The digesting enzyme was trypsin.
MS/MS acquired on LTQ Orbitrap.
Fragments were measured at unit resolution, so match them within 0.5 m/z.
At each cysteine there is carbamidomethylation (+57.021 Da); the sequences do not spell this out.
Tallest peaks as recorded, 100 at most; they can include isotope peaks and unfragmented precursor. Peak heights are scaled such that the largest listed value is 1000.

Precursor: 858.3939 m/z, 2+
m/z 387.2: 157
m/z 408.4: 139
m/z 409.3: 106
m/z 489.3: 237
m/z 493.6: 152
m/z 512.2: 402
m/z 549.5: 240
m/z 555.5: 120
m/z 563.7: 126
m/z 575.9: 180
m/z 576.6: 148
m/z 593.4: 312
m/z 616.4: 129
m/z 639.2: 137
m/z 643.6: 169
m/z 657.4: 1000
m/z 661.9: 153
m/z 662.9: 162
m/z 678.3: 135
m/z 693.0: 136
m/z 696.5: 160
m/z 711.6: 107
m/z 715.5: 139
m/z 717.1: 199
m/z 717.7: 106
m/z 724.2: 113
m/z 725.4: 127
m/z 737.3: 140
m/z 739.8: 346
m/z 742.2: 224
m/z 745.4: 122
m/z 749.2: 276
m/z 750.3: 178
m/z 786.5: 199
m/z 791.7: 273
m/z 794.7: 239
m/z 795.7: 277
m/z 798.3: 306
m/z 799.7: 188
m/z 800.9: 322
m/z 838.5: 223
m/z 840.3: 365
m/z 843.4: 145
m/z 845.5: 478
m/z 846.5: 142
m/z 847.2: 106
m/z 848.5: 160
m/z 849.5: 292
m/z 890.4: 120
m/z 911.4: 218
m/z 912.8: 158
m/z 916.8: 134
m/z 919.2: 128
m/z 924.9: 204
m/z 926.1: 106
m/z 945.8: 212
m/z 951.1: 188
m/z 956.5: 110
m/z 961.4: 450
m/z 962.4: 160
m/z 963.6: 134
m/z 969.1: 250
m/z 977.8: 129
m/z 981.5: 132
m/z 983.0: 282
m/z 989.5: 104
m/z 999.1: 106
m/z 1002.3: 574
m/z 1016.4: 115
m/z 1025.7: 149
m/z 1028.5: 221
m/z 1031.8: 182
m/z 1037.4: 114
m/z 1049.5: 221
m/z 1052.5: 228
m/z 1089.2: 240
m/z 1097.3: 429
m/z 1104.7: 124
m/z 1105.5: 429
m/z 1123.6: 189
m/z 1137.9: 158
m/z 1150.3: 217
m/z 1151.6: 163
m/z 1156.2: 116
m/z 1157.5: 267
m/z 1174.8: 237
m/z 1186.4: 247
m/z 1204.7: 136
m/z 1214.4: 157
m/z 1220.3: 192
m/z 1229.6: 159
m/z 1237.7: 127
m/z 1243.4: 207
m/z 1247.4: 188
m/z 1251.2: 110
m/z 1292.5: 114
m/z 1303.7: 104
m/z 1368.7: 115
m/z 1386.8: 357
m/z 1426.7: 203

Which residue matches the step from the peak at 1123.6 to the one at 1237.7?
The interval measures 114.1 and matches asparagine (N), residue mass 114.0.

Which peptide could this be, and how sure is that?
ALFM(+15.99)NPDGVGSVS(+79.97)IGR
Match probability: 0.90
Other contenders: ALFM(+15.99)NPDGVGS(+79.97)VSIGR 0.05

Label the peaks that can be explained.
512.2 -> y4 | 593.4 -> b5 | 657.4 -> y7-H3PO4 | 693.0 -> y13^2 | 849.5 -> precursor-H2O^2 | 911.4 -> y9 | 961.4 -> b9 | 962.4 -> b9 13C | 1025.7 -> y11-H3PO4 | 1105.5 -> b11 | 1123.6 -> y11 | 1237.7 -> y12 | 1386.8 -> b14-H3PO4

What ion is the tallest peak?
m/z 657.4 is y7-H3PO4: the last 7 residues (GSVSIGR), charge 1+ after loss of phosphoric acid.

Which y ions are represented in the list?
y4, y9, y11, y12 and y13.